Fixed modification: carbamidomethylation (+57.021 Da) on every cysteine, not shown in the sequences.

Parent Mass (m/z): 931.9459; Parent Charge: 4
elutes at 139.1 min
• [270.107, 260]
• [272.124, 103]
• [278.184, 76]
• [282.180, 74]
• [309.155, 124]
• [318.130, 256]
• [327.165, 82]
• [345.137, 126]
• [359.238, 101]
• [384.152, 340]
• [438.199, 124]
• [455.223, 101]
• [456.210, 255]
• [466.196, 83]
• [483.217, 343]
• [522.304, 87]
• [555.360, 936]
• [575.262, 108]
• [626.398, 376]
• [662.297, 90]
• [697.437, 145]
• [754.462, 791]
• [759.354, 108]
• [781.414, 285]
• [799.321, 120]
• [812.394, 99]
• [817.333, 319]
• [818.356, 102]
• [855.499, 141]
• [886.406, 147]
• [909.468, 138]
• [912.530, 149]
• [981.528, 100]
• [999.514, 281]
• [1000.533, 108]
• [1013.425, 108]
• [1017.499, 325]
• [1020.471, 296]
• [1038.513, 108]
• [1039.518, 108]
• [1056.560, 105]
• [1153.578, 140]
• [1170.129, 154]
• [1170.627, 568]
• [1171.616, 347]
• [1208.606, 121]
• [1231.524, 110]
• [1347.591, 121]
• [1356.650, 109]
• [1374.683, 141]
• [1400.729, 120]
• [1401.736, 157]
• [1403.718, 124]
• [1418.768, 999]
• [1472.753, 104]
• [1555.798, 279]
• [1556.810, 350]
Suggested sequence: AAEESEEALTEALTGADMVFITAGM[Oxidation]GGGSGTGAAPVIAR
Conf.: 0.80
Alternatives: AAEESEEALTEALTGADM[Oxidation]VFITAGMGGGSGTGAAPVIAR [0.10]
Organism: Streptococcus mutans | Precursor neutral mass: 3723.754 Da
Labelled peaks, taking the likeliest candidate:
555.360,y5
754.462,y8
1170.627,y14
626.398,y6
817.333,b8
912.530,y10
697.437,y7
855.499,y9
1374.683,y16
1153.578,y14-NH3
345.137,int(TGAD)
799.321,b8-H2O
1231.524,b12
1356.650,y16-H2O
1013.425,b10-H2O
1056.560,y12
272.124,b3
359.238,y3
278.184,y5(2+)

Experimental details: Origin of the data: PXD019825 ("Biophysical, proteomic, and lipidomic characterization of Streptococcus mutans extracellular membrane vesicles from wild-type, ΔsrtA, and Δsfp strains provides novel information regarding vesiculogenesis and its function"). Taxon: Streptococcus mutans serotype C. Sample conditions: material: cytoplasmic membrane; medium: Terleckyj defined medium; genotype: srtA deletion. Digestion enzyme: trypsin. For these measurements the instrument was Q Exactive HF.